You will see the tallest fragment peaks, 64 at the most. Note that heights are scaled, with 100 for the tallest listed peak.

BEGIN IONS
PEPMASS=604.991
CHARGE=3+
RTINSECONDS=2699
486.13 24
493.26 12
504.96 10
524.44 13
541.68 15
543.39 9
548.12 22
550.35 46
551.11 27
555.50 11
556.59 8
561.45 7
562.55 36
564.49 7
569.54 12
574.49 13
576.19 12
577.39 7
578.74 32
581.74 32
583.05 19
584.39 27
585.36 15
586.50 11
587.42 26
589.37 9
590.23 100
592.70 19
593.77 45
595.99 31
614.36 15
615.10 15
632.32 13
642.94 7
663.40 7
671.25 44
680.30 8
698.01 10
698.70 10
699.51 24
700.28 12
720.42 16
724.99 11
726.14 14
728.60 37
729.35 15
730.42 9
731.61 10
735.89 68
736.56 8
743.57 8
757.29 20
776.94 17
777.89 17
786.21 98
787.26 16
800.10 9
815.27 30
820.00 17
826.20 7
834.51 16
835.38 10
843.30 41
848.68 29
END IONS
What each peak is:
- 743.57: y6
- 550.35: y9^2+
- 614.36: y10^2+
- 671.25: y11^2+
- 728.60: y12^2+
- 786.21: y13^2+
- 820.00: b14^2+
- 486.13: y8^2+ or y12^3+
- 562.55: y14^3+ or b10-18^2+
- 843.30: b7 or y14^2+
Proposed peptides:
1. (cam)-ANDDLKENIAIVERR (60%)

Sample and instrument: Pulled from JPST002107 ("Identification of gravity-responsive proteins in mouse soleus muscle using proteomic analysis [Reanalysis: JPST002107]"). Sampled organism(s): Mus musculus. Sample details: strain: C57BL/6J; material: soleus muscle; treatment: hindlimb unloading. Cleavage enzyme: trypsin. Analysis was carried out on LTQ Orbitrap Elite. Fragment masses are of low resolution, good to about 0.5 m/z.